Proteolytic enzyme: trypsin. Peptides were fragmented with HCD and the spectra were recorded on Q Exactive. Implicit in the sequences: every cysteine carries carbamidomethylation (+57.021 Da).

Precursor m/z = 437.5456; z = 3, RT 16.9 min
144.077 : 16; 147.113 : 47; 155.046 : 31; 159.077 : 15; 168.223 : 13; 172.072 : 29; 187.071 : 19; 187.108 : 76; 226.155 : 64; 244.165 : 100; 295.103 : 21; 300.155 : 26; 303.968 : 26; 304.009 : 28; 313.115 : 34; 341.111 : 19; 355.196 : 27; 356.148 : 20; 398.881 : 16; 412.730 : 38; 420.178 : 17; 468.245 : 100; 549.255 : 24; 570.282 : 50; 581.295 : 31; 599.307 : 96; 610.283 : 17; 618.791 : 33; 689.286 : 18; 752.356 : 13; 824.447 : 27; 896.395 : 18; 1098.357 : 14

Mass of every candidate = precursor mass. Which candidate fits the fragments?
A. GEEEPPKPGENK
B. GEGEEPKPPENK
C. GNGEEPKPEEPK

C: GNGEEPKPEEPK. Ion types: b and y; matched: 2 for A, 2 for B and 9 for C.

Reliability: near certain
Fragment ions: y(1) = 147.113 | y(2) = 244.165 | y(3)²⁺ = 187.108 | y(5) = 599.307 | y(5)²⁺ = 300.155 | y(7) = 824.447 | y(7)²⁺ = 412.730 | y(10)²⁺ = 570.282 | b(2) = 172.072 | y(2)-H2O = 226.155 | y(3)-H2O = 355.196 | y(5)-H2O = 581.295 | y(8)-H2O²⁺ = 468.245 | y(11)-NH3²⁺ = 618.791 | b(2)-NH3 = 155.046 | b(4)-NH3 = 341.111 | a(2) = 144.077 | int. GE-CO = 159.077 | int. GE = 187.071 | int. EEP = 356.148